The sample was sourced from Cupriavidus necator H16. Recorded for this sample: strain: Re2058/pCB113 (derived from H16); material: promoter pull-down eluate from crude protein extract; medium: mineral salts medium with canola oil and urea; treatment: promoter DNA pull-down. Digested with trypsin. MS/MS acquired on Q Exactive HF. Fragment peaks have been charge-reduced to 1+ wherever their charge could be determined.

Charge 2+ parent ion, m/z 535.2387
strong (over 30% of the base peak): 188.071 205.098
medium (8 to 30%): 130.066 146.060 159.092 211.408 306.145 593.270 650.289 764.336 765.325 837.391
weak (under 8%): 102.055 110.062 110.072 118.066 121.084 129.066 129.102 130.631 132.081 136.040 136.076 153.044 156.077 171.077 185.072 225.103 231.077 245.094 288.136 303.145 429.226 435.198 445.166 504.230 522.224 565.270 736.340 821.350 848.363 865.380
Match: YRDSAGNTW
Conf.: very high
Modified residues: none; Formula: C46H64N14O16; Calculated monoisotopic mass: 1068.4625 Da; Explained intensity: 44%; Bond coverage: 5 of 8; Measured neutral mass: 1068.463 Da; Cleavage: one end was not made by the enzyme; Order not fixed by the main ion series: Y1-D3, S4-A5
Fragment annotation: 136.076 imm(Y), 159.092 imm(W), 205.098 y1, 288.136 y2-H2O, 303.145 b2-NH3, 306.145 y2, 435.198 b3, 565.270 a5, 593.270 b5, 650.289 b6, 736.340 a7, 764.336 b7, 837.391 a8, 848.363 b8-NH3, 865.380 b8